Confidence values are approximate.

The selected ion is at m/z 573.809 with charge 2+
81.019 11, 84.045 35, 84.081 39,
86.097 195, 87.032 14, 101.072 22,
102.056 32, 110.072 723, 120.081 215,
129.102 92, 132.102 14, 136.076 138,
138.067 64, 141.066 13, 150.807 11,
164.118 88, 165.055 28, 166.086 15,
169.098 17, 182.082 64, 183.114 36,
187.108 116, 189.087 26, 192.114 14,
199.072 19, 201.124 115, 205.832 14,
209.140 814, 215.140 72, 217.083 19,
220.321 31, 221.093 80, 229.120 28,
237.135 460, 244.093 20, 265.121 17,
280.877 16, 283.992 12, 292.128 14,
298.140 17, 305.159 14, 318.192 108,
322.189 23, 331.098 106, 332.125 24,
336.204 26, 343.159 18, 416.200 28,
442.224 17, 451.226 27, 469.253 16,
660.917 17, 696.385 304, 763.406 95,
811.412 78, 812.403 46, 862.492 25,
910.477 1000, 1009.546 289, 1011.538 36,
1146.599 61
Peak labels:
84.045: immonium Q-NH3
101.072: immonium Q
110.072: immonium H
120.081: immonium F
166.086: y1
209.140: a2
237.135: b2
244.093: internal DQ
305.159: y2-NH3
318.192: b3-H2O
322.189: y2
336.204: b3
343.159: internal VDQ
451.226: b4
469.253: y3
696.385: y5
811.412: y6
910.477: y7
1009.546: y8
1146.599: p
Top hit: HVVDQVFRF
Assignment confidence: 0.99
Modified residues: none | Intensity explained: 70% | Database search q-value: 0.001 | Protein match: Nephrocystin-4 (NPHP4, O75161) | Residues: 1128-1136 | Stretches of unproven order: Q5-V6

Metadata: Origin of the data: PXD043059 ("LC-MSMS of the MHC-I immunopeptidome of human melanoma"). This sample is of Homo sapiens origin. Conditions of this sample: extract: MHC class I immunoprecipitated peptides. Protease treatment was omitted before the peptides were measured. The mass spectrometer was orbitrap.